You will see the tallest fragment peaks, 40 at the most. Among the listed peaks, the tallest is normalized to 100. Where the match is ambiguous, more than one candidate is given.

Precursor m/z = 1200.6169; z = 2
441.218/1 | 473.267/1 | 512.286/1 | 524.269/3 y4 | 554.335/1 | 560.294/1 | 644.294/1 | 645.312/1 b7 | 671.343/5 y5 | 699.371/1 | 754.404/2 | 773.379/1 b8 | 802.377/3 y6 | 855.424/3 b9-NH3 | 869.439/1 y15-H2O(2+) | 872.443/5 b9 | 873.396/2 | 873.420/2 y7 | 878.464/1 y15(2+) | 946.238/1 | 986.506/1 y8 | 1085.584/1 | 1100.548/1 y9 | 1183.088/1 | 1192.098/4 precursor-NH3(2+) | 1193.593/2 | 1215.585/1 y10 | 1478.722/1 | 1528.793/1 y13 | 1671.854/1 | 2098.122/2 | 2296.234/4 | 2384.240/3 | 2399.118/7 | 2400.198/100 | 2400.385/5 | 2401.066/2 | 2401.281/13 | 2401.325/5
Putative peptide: VSIGNSSQVSLLDNIAMFTFEK
Confidence in the match: 90%
Elemental formula: C106H170N26O35S
Calculated mass: 2399.2043 Da
Error: +6.2 ppm
Share of listed intensity explained: 17%
Bonds covered: 10 of 21
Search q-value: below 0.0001
From protein: Uncharacterized protein (D1632_05180, A0A3M7LE49)
Position in protein: 37-58
Neutral mass: 2399.219 Da

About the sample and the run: The sample was sourced from Chryseobacterium nematophagum. Sample conditions: material: culture supernatant (secreted proteins); time: overnight culture; extract: TCA precipitation. The protease used was trypsin. The experiment used timsTOF HT as its mass spectrometer.